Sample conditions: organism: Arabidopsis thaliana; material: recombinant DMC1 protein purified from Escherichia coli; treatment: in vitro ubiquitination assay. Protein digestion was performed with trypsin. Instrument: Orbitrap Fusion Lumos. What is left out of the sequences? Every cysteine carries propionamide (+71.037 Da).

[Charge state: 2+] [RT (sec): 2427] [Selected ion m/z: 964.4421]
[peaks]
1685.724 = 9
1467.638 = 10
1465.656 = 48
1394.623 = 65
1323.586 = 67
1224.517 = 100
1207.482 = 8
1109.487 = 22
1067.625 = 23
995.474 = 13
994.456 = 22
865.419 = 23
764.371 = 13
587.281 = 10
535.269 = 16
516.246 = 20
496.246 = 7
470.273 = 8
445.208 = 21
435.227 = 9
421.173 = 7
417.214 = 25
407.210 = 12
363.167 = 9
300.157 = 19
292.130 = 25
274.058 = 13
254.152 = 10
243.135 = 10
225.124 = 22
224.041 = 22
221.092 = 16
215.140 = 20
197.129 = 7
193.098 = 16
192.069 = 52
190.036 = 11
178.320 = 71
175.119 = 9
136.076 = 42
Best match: ELGYAAVDDETTQQTMR
Probability: 99%
Modified residues: none
Molecular formula: C79H126N22O32S
Residues the ladder does not order: E1-L2, T12-Q13, T15-M16
Explained peaks:
m/z 175.119: y1
m/z 407.210: y3
m/z 535.269: y4
m/z 764.371: y6
m/z 865.419: y7
m/z 994.456: y8
m/z 1109.487: y9
m/z 1224.517: y10
m/z 1323.586: y11
m/z 1394.623: y12
m/z 1465.656: y13
m/z 1685.724: y15
m/z 243.135: b2
m/z 300.157: b3
m/z 1207.482: y10-NH3
m/z 225.124: b2-H2O
m/z 445.208: b4-H2O
m/z 516.246: b5-H2O
m/z 587.281: b6-H2O
m/z 215.140: a2
m/z 193.098: internal-GY-CO
m/z 221.092: internal-GY
m/z 292.130: internal-GYA
m/z 363.167: internal-GYAA
m/z 136.076: Imm-Y